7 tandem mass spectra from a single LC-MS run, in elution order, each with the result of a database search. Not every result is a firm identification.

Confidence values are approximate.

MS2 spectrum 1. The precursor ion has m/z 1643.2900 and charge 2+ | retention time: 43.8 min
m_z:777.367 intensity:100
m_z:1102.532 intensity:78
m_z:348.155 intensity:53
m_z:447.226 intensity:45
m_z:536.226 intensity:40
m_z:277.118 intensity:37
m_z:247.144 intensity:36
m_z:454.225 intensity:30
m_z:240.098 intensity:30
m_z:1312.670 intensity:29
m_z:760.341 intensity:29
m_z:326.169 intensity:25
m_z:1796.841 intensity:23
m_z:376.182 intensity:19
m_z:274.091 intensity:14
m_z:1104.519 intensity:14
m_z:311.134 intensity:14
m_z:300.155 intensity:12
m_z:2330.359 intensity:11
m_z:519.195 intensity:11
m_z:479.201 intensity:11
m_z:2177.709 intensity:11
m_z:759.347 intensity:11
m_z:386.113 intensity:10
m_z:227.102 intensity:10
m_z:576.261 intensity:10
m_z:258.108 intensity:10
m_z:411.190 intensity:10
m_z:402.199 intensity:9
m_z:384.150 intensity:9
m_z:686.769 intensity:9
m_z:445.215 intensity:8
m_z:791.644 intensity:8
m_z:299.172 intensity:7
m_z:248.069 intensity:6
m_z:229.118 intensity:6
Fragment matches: 227.102 is PE internal | 229.118 is VE internal | 240.098 is EQ-18 internal | 247.144 is b_2 | 248.069 is SC(cam) internal | 258.108 is EQ internal | 277.118 is FE internal | 299.172 is QLG internal | 300.155 is EAV internal | 326.169 is PLD internal | 348.155 is FEA internal | 376.182 is b_3 | 447.226 is b_4 | 479.201 is y_4 | 519.195 is y_5-17 | 536.226 is y_5 | 759.347 is y_7-18 | 760.341 is y_7-17 | 777.367 is y_7 | 1102.532 is y_10 | 1312.670 is y_12 | 1796.841 is y_16
Putative peptide: VFEAVEQASNLTQAPEEEPIPLDQLGGSC(cam)R isolated at M+1, 85%; or something unlisted, 15%

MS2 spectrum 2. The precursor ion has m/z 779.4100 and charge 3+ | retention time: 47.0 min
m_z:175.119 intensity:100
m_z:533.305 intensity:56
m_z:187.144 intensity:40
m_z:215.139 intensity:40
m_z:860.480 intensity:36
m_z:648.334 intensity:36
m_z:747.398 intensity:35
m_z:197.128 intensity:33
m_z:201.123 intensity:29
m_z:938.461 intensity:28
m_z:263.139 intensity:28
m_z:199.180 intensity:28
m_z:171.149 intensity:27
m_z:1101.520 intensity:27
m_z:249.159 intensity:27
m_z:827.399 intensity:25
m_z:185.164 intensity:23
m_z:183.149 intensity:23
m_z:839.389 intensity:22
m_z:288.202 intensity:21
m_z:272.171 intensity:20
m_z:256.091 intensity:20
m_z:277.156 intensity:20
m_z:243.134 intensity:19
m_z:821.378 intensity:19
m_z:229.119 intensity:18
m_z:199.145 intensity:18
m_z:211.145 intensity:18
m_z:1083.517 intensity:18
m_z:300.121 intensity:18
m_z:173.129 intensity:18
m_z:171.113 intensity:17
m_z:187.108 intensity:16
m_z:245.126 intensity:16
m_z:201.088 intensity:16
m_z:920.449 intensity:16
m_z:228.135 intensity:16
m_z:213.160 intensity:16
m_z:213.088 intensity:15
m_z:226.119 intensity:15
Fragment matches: 173.129 is IS-28 internal | 175.119 is y_1 | 185.164 is VL-28 internal | 187.144 is LT-28 internal | 197.128 is LT-18 internal | 201.088 is b_2 | 201.123 is IS internal | 213.160 is VL internal | 215.139 is LT internal | 229.119 is EV internal | 245.126 is y_2-17 | 249.159 is YL-28 internal | 263.139 is VY internal | 277.156 is YL internal | 533.305 is y_5 | 648.334 is y_6 | 747.398 is y_7 | 821.378 is b_8-18 | 839.389 is b_8 | 860.480 is y_8 | 920.449 is b_9-18 | 938.461 is b_9 | 1083.517 is b_10-18 | 1101.520 is b_10
Putative peptide: EALTGTHEVYLYVLVDSAISR, 90%
Precursor mass error: +0.9 ppm

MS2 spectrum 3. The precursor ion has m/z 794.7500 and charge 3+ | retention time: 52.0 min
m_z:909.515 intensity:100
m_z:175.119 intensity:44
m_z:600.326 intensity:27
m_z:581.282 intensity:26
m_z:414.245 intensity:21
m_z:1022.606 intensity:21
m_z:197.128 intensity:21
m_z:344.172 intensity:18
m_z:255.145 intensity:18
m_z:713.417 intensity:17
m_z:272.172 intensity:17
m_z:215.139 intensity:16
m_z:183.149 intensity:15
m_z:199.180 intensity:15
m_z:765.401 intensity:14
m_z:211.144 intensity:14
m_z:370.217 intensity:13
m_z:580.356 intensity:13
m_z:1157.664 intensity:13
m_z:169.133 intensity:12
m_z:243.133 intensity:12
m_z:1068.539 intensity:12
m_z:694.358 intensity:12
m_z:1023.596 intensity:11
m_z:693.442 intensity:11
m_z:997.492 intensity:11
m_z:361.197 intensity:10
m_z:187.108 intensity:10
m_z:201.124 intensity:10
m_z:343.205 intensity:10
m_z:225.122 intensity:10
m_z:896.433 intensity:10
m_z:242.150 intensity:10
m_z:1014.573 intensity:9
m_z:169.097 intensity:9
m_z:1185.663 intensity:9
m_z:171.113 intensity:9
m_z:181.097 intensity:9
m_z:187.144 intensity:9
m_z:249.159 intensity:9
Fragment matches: 171.113 is LG internal | 175.119 is y_1 | 183.149 is PL-28 internal | 187.144 is LT-28 internal | 197.128 is LT-18 internal | 211.144 is PL internal | 215.139 is LT internal | 242.150 is ALG internal | 344.172 is y_2-17 | 361.197 is y_2 | 370.217 is b_4 | 580.356 is b_6 | 581.282 is y_4 | 693.442 is b_7 | 694.358 is y_5 | 765.401 is y_6 | 896.433 is y_7 | 909.515 is b_9 | 997.492 is y_8 | 1022.606 is b_10 | 1068.539 is y_9 | 1157.664 is a_11 | 1185.663 is b_11
Putative peptide: AAARPLLTDLYQATMALGYWR isolated at M+1, 75%; or AAARPLLTDLYQ(deam)ATMALGYWR, 15%

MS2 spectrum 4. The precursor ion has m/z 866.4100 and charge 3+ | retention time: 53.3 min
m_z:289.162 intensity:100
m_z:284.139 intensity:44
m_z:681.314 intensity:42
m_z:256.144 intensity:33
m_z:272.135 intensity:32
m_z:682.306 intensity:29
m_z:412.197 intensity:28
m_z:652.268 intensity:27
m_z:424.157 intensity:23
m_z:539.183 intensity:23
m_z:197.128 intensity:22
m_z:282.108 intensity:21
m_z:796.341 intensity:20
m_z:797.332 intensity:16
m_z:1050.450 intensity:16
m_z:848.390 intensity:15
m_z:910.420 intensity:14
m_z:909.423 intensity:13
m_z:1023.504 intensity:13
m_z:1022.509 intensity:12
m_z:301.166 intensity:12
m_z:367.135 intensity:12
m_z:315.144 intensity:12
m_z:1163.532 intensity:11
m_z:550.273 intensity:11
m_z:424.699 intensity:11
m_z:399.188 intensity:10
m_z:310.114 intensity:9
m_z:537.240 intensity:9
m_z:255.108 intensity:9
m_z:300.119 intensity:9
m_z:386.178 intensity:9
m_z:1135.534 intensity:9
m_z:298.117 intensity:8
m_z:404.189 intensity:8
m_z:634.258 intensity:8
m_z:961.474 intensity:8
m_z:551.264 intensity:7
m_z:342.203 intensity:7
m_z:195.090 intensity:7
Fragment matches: 195.090 is GH internal | 197.128 is PV internal | 256.144 is PW-28 internal | 272.135 is y_2-17 | 282.108 is b_3-18 | 284.139 is PW internal | 289.162 is y_2 | 300.119 is b_3 | 310.114 is DGH internal | 315.144 is WQ internal | 342.203 is LLD internal | 367.135 is HND internal | 386.178 is y_3-17 | 399.188 is b_4 | 412.197 is PWQ internal | 424.157 is DGHN internal | 550.273 is y_4 | 681.314 is y_5 | 796.341 is y_6 | 909.423 is y_7 | 910.420 is y_7 isotope | 1022.509 is y_8 | 1023.504 is y_8 isotope | 1050.450 is b_10 | 1135.534 is a_11 | 1163.532 is b_11
Putative peptide: DSPVIDGHNDLPWQLLDMFNNR isolated at M+1, 55%; or DSPVIDGHNDLPWQ(deam)LLDMFNNR, 20%; or DSPVIDGHNDLPWQLLDMFN(deam)NR, 10%

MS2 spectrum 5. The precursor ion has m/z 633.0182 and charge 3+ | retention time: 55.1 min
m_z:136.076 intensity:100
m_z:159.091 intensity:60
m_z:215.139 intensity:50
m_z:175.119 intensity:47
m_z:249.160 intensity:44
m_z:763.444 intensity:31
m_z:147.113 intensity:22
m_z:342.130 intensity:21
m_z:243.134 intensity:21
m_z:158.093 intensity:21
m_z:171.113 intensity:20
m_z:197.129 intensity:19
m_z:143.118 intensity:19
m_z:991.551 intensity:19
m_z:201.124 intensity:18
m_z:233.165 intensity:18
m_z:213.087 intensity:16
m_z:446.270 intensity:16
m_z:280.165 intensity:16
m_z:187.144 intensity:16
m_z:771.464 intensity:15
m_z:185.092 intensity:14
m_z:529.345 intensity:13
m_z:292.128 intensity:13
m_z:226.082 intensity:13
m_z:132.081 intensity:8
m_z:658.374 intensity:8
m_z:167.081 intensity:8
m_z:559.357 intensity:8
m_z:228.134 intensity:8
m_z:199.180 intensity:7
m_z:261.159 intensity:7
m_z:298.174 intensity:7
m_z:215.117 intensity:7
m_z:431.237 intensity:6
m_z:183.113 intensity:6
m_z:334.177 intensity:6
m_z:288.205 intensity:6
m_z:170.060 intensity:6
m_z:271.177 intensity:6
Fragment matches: 136.076 is imm. Y | 143.118 is a_2 | 158.093 is y_1-17 | 159.091 is imm. W | 167.081 is PS-18 internal | 171.113 is b_2 | 175.119 is y_1 | 183.113 is SL-18 internal | 185.092 is PS internal | 187.144 is IT-28 internal | 197.129 is IT-18 internal | 201.124 is SL internal | 215.117 is y_2-17 | 215.139 is IT internal | 228.134 is b_3 | 233.165 is LF-28 internal | 261.159 is LF internal | 271.177 is y_5-18^2+ | 280.165 is LPS-18 internal | 292.128 is AGY internal | 298.174 is LPS internal | 334.177 is GYL internal | 446.270 is y_4 | 559.357 is y_5 | 763.444 is y_7
Putative peptide: VAGYLPSLFWGFITLGR, 90%
Precursor mass error: +1.6 ppm

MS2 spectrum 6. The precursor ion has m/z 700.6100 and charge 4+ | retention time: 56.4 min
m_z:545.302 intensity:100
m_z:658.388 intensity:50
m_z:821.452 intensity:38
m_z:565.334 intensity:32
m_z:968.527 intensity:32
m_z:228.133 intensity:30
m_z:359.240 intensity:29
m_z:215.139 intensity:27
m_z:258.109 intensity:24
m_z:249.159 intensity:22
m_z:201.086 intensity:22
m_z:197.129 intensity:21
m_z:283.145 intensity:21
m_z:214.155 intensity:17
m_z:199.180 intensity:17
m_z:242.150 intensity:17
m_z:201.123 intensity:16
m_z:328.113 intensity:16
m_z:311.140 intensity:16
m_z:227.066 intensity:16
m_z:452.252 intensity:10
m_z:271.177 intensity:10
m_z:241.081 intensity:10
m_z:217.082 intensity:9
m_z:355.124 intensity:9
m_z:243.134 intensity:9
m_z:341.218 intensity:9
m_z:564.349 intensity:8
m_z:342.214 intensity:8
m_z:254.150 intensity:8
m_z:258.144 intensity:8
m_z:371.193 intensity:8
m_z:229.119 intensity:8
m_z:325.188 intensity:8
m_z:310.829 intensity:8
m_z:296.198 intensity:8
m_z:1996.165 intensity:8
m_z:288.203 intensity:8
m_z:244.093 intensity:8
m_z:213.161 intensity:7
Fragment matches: 197.129 is TI-18 internal | 201.086 is AE internal | 214.155 is a_2 | 215.139 is TI internal | 217.082 is DT internal | 228.133 is LN internal | 242.150 is b_2 | 243.134 is IE internal | 244.093 is EN internal | 258.109 is GEA internal | 271.177 is y_2-17 | 283.145 is FY-28 internal | 288.203 is y_2 | 311.140 is FY internal | 341.218 is ILN internal | 342.214 is y_3-17 | 359.240 is y_3 | 371.193 is LGEA internal | 452.252 is b_4-17 | 545.302 is y_5 | 564.349 is b_5-18 | 565.334 is b_5-17 | 658.388 is y_6 | 821.452 is y_7 | 968.527 is y_8
Putative peptide: QILNLYAEENAIEDTIFYLGEALR isolated at M+1, 60%; or QILNLYAEEN(deam)AIEDTIFYLGEALR, 25%; or something unlisted, 15%

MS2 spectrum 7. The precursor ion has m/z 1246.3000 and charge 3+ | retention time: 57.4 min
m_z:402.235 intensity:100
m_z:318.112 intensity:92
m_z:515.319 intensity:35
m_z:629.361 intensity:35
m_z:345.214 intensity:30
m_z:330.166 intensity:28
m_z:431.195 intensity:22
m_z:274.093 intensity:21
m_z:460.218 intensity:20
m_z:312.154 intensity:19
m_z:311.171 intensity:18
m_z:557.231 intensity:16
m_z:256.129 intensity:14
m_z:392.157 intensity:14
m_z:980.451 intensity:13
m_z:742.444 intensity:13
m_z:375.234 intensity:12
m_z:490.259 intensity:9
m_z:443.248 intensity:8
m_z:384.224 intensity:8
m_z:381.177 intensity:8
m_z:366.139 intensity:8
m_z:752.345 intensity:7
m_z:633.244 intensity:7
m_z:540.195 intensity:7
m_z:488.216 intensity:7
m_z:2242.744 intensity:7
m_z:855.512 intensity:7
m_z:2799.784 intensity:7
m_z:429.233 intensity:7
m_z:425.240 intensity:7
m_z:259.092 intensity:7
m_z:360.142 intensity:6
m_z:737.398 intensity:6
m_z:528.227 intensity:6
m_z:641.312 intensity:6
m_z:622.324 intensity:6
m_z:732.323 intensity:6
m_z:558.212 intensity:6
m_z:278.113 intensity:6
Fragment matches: 256.129 is GPT internal | 259.092 is EE internal | 278.113 is NY internal | 312.154 is VTE-18 internal | 318.112 is b_3 | 330.166 is VTE internal | 345.214 is y_3 | 360.142 is TEE internal | 384.224 is y_4-18 | 392.157 is GGNY internal | 402.235 is y_4 | 429.233 is SELV internal | 431.195 is b_4 | 443.248 is SEII internal | 515.319 is y_5 | 629.361 is y_6 | 732.323 is b_7 | 742.444 is y_7
Putative peptide: DMALSDVTEESEIISELVQTVSLGGNYLLNIGPTK isolated at M+1, 85%; or something unlisted, 15%

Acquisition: Origin (species): Homo sapiens. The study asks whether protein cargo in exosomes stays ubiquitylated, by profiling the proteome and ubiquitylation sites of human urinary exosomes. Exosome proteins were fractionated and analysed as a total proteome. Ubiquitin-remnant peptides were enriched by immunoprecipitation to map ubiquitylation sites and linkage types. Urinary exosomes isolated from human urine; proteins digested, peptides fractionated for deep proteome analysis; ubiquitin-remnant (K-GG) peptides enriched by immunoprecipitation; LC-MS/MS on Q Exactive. Sample conditions: material: urinary exosomes. enzyme=trypsin. Fragmentation technique: HCD.